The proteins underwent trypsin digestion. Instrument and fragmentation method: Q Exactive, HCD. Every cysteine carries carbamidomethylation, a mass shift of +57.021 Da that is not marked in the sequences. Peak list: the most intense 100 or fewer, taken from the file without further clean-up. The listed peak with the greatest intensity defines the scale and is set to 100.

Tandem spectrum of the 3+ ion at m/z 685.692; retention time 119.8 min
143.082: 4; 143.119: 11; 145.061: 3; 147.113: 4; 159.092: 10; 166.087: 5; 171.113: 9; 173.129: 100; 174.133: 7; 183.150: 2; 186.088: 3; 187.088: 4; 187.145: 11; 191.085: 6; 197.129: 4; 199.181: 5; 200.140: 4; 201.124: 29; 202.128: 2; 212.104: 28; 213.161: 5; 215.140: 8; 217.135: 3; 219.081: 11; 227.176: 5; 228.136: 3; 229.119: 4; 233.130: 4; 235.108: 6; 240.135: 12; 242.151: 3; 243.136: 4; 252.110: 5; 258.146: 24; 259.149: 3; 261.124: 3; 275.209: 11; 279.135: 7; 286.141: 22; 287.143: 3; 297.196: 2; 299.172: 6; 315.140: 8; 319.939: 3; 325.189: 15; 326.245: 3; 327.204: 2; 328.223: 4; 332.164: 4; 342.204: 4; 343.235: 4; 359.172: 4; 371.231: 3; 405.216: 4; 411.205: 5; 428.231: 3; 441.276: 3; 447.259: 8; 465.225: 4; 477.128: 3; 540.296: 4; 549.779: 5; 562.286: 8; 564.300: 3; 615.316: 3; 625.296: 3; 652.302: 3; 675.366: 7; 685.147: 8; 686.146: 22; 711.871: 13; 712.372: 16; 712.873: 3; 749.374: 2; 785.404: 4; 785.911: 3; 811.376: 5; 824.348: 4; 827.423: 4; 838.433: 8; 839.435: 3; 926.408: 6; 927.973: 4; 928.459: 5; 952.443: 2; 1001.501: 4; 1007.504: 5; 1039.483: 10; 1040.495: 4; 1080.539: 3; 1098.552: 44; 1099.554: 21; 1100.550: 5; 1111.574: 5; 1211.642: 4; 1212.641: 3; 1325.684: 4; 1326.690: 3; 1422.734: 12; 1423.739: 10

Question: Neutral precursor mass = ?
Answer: Computed: 2054.054 Da. Method: (m/z − 1.00728) × 3.

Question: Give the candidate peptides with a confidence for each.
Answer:
1. SLGLDFPNLPYYIDGDKK	very high, 99%

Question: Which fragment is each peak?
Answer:
147.113,y1 +K
275.209,y2 +K
447.259,y4 +GD
562.286,y5 +D
675.366,y6 +I
838.433,y7 +Y
1001.501,y8 +Y
1098.552,y9 +P
549.779,y9(2+)
1211.642,y10 +L
1325.684,y11 +N
1422.734,y12 +P
711.871,y12(2+)
785.404,y13(2+) +F
927.973,y16(2+) +GLD
201.124,b2 +SL
258.146,b3 +G
371.231,b4 +L
411.205,y7-NH3(2+)
1080.539,y9-H2O
240.135,b3-H2O
615.316,b6-H2O
712.372,b7-H2O
173.129,a2
343.235,a4
143.119,internal-LG-CO
171.113,internal-LG
200.140,internal-NL-CO
212.104,internal-PN
228.136,internal-NL
229.119,internal-LD
233.130,internal-PY-CO
261.124,internal-PY
286.141,internal-GLD
325.189,internal-PNL
359.172,internal-FPN
652.302,internal-PYYID
174.133,a2 M+1
202.128,b2 M+1
259.149,b3 M+1
287.143,internal-GLD M+1
785.911,y13(2+) M+1
839.435,y7 M+1
1099.554,y9 M+1
1100.550,y9 M+2
1212.641,y10 M+1
1326.690,y11 M+1
1423.739,y12 M+1

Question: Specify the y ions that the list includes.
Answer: y1, y2, y4, y5, y6, y7, y8, y9, y10, y11, y12, y13 and y16.

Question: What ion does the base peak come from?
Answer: What appears at m/z 173.129 is a2, namely the first 2 residues (SL), charge 1+, minus CO.